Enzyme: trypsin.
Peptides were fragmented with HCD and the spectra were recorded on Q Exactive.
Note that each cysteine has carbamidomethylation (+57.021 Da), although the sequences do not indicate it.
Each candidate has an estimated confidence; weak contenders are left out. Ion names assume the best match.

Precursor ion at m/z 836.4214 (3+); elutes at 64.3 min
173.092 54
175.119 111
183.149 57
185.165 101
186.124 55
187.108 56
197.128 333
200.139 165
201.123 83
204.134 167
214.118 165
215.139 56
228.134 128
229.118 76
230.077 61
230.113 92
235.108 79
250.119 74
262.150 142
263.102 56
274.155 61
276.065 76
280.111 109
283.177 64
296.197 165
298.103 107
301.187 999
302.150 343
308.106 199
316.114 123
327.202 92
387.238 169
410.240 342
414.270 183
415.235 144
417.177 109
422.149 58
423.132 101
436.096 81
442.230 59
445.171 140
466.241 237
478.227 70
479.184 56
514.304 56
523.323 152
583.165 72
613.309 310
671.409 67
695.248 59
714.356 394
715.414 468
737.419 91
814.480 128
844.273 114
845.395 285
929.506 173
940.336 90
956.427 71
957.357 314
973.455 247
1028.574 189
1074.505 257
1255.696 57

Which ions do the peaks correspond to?
204.134 -> y_2, 301.187 -> y_3, 414.270 -> y_4, 715.414 -> y_7, 814.480 -> y_8, 929.506 -> y_9, 1028.574 -> y_10, 308.106 -> b_2, 423.132 -> b_3, 583.165 -> b_4, 844.273 -> b_6, 957.357 -> b_7, 186.124 -> y_2-H2O, 187.108 -> y_2-NH3, 283.177 -> y_3-H2O, 940.336 -> b_7-NH3, 280.111 -> a_2, 302.150 -> internal PGF, 327.202 -> internal VLN, 415.235 -> internal PGFL, 422.149 -> internal CFN, 436.096 -> internal CDC, 523.323 -> internal PVLNV

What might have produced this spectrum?
* FCDCFNIPVLNVVDVPGFLPGK	99%

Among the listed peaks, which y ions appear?
y2, y3, y4, y7, y8, y9 and y10.

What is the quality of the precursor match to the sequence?
+1.4 ppm, based on a calculated m/z of 836.4202.

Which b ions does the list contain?
b2, b3, b4, b6 and b7.

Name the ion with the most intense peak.
Identity of m/z 301.187: y_3 - the last 3 residues (PGK), charge 1+.